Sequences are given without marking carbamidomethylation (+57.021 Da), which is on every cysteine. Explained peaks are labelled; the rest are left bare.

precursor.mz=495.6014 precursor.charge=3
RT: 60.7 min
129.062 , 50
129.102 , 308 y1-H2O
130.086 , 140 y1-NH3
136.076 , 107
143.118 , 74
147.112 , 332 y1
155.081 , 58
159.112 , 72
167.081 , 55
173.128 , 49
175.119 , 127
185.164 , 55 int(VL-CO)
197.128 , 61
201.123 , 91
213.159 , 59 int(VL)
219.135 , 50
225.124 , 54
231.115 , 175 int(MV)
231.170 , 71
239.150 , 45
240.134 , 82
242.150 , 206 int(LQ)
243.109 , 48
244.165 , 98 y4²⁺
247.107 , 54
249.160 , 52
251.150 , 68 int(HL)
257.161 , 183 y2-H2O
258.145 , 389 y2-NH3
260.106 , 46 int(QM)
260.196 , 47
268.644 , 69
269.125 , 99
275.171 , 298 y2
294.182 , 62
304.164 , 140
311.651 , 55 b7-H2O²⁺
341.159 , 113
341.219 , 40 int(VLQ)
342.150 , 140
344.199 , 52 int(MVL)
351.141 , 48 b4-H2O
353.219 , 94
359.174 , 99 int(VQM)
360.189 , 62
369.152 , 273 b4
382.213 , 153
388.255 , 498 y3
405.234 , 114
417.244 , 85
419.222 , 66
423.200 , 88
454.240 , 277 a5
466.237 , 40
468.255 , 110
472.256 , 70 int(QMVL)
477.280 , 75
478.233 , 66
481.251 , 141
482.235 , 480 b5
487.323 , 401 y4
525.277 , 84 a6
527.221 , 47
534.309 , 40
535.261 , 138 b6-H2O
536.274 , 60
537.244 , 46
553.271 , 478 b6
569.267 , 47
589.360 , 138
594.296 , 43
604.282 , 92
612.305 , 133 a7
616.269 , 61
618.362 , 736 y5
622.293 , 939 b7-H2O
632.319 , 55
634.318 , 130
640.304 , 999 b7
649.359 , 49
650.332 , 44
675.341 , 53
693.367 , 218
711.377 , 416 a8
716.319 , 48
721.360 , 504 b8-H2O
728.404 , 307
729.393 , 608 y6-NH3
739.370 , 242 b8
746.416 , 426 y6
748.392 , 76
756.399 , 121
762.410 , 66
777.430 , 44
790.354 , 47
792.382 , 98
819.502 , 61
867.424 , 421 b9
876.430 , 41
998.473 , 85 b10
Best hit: SGSHLASVQMVLQK
Assignment confidence: 99%
Runners-up: nothing close
Mods: none
Molecular formula: C63H109N19O20S
Theoretical neutral mass: 1483.7817 Da
Backbone bonds with an ion: 10 of 13
Protein: Solute-binding protein family 3/N-terminal domain-containing protein (g.15022, A0A1B6EHE6)
Neutral mass: 1483.782 Da

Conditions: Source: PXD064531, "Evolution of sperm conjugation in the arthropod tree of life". Recorded for this sample: organism: Cuerna striata; material: spermatostyles (pooled from several males); extract: SDS-PAGE gel slice, in-gel tryptic digest; fraction: gel slice 4. The peptides come from proteins digested with trypsin. What were the spectra measured on? Orbitrap Fusion Lumos.